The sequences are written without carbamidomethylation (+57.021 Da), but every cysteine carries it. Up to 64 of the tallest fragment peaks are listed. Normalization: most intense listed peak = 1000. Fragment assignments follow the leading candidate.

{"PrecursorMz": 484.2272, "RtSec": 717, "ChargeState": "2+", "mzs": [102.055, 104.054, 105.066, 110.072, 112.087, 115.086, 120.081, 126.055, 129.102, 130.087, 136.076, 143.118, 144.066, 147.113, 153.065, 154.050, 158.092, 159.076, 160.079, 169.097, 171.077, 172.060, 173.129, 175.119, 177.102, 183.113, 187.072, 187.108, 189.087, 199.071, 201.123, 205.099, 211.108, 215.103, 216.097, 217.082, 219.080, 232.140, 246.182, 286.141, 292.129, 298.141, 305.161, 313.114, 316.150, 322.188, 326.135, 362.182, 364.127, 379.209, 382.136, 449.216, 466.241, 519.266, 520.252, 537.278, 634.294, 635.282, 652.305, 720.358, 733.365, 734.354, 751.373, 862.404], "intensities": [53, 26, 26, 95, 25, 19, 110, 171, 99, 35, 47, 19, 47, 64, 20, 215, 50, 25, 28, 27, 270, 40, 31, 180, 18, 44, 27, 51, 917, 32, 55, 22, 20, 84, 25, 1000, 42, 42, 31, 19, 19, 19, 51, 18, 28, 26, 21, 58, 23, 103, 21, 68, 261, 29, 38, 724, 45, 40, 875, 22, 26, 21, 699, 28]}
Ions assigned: 175.119 = y_1 +R, 322.188 = y_2 +F, 379.209 = y_3 +G, 466.241 = y_4 +S, 537.278 = y_5 +A, 652.305 = y_6 +D, 751.373 = y_7 +V, 217.082 = b_2 +SE, 316.150 = b_3 +V, 158.092 = y_1-NH3, 305.161 = y_2-NH3, 362.182 = y_3-NH3, 449.216 = y_4-NH3, 519.266 = y_5-H2O, 520.252 = y_5-NH3, 634.294 = y_6-H2O, 635.282 = y_6-NH3, 733.365 = y_7-H2O, 734.354 = y_7-NH3, 862.404 = y_8-H2O, 199.071 = b_2-H2O, 298.141 = b_3-H2O, 189.087 = a_2, 159.076 = int. AS, 177.102 = int. GF-CO, 187.072 = int. DA, 187.108 = int. VD-CO, 205.099 = int. GF, 215.103 = int. VD, 216.097 = int. ASG, 286.141 = int. VDA, 292.129 = int. SGF, 102.055 = immonium E, 112.087 = immonium R-NH3, 120.081 = immonium F
Putative peptide: SEVDASGFR
Estimated probability: 99%
Competing matches: none found
Modified residues: none
Bonds covered: 7 of 8
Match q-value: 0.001
Source protein: ATP-dependent 6-phosphofructokinase subunit alpha (PFK1, P16861)
Location: 72-80
Stretches of unproven order: S1-E2

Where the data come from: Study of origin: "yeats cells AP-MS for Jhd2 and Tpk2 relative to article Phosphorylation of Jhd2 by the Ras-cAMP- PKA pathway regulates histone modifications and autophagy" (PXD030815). The sample originates from Saccharomyces cerevisiae. Sample details: material: affinity-purified protein complexes from cell lysate; medium: YPD rich medium; time: grown to OD600 1.0; extract: anti-FLAG or IgG bead affinity purification, on-bead trypsin digest. Protein digestion was performed with trypsin. Instrument: Q Exactive HF (fragmentation by HCD).